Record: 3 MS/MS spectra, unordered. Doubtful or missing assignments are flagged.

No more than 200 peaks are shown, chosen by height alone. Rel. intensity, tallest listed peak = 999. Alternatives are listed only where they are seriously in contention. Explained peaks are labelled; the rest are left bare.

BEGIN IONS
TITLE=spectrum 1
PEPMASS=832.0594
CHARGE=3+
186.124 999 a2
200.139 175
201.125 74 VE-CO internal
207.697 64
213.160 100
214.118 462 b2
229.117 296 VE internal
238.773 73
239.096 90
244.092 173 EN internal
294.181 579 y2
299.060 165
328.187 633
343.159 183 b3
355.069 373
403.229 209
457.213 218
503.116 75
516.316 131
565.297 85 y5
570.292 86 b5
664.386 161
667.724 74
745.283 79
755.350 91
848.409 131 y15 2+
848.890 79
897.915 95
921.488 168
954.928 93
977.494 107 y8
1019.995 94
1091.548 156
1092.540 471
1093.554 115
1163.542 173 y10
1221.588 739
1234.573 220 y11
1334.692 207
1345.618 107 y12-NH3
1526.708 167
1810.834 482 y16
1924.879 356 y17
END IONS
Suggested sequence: NVENINN(deam)GLYQAGEHFQGVDFK [probable, 85%]; or NVENIN(deam)NGLYQAGEHFQGVDFK [outside chance, 10%]
The fragments leave the site open.
Precursor error: +0.1 ppm
Explained intensity: 47%
Source protein: chitinase (SAMN05444388_102313, A0A1M5IZ07)
Protein's organism: Flavobacterium johnsoniae
Neutral mass: 2493.156 Da

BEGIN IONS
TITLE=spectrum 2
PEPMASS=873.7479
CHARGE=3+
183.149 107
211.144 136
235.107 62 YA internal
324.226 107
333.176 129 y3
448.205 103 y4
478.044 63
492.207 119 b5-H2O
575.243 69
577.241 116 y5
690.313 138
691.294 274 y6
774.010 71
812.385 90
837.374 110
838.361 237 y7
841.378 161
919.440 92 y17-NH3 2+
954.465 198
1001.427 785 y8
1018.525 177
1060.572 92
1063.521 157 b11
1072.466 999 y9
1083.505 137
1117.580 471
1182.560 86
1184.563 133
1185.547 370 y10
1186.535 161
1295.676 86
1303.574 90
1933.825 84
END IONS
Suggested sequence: TSSYATGPANLGNSLIAYFNEN(deam)DAK [probable, 90%]
Precursor error: +3.1 ppm
Explained intensity: 55%
Source protein: Dipeptidyl-peptidase (Fjoh_0416, A5FMW8)
Protein's organism: Flavobacterium johnsoniae
Neutral mass: 2618.222 Da

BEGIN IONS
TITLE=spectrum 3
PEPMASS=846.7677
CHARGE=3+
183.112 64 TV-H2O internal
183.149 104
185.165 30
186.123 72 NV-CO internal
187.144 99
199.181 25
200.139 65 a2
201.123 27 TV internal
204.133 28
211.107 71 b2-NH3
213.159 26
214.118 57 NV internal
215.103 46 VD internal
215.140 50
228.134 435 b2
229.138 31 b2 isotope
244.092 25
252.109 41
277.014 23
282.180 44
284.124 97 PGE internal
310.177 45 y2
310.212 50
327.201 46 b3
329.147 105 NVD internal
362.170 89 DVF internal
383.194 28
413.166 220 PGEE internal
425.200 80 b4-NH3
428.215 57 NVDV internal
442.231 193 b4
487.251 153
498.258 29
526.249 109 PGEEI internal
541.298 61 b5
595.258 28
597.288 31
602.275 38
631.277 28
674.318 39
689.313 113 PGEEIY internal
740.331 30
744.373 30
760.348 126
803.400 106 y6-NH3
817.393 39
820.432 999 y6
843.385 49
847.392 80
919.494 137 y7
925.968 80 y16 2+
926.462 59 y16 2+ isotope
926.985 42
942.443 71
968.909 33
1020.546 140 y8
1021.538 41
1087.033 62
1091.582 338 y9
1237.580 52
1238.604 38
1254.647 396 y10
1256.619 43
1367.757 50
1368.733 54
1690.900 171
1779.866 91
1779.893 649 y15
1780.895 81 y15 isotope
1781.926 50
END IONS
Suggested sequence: INVDVFAPGEEIYATVPNNK(cam)YK [uncertain, 60%]; or INVDVFAPGEEIYATVPNNKYK(cam) [outside chance, 10%]; or another sequence or form [outside chance, 30%]
The fragments leave the site open.
Neutral mass: 2537.281 Da

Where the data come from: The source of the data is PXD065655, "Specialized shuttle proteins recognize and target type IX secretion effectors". The sample was prepared from Flavobacterium johnsoniae. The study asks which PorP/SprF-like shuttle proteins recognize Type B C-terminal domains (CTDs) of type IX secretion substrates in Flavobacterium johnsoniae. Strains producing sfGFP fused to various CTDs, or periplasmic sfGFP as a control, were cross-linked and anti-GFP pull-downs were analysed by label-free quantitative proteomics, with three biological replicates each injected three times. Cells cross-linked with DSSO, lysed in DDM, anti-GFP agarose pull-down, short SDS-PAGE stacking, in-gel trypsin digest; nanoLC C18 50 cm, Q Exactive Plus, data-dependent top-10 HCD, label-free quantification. The proteins were cleaved with trypsin. Acquisition instrument: Q Exactive Plus. The software merged each recognised isotope cluster into one peak at charge 1.